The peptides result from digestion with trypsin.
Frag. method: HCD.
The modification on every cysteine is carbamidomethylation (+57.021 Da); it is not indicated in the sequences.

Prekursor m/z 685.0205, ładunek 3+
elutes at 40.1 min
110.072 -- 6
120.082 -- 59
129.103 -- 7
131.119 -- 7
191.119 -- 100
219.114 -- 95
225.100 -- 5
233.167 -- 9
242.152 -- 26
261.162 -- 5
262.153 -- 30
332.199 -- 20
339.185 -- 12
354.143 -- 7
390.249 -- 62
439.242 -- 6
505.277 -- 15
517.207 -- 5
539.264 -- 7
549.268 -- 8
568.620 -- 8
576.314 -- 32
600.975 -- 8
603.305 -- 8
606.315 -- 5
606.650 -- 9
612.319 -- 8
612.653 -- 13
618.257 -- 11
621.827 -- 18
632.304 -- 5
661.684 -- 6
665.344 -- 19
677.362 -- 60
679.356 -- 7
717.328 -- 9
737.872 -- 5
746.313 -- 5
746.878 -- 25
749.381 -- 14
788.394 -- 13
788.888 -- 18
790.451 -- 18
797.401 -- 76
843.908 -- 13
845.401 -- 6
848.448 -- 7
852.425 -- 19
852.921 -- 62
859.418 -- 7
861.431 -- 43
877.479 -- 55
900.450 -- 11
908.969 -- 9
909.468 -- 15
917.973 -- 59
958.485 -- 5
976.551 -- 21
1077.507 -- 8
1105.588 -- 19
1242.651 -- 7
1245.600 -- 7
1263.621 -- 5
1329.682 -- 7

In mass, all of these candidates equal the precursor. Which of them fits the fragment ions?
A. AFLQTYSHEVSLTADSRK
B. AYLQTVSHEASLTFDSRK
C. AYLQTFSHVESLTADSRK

The answer is A.

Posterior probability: 99%
Interpreted peaks:
- 110.07: imm H
- 120.08: imm F
- 129.10: y1-18
- 191.12: a2
- 219.11: b2
- 225.10: int SH
- 233.17: int FL-28
- 242.15: int LQ
- 261.16: int FL
- 332.20: b3
- 339.19: y6^2+
- 354.14: int SHE
- 390.25: y3
- 439.24: y8^2+
- 505.28: y4
- 517.21: int YSHE
- 576.31: y5
- 612.32: y16^3+
- 612.65: y16^3+ isotope
- 621.83: y11^2+
- 632.30: b11^2+
- 665.34: y12^2+
- 677.36: y6
- 737.87: y13-18^2+
- 746.88: y13^2+
- 788.39: y14-18^2+
- 788.89: y14-17^2+
- 790.45: y7
- 797.40: y14^2+
- 852.43: y15-18^2+
- 852.92: y15-17^2+
- 861.43: y15^2+
- 877.48: y8
- 908.97: y16-18^2+
- 909.47: y16-17^2+
- 917.97: y16^2+
- 976.55: y9
- 1077.51: b9
- 1105.59: y10
- 1242.65: y11
- 1245.60: b11-18
- 1329.68: y12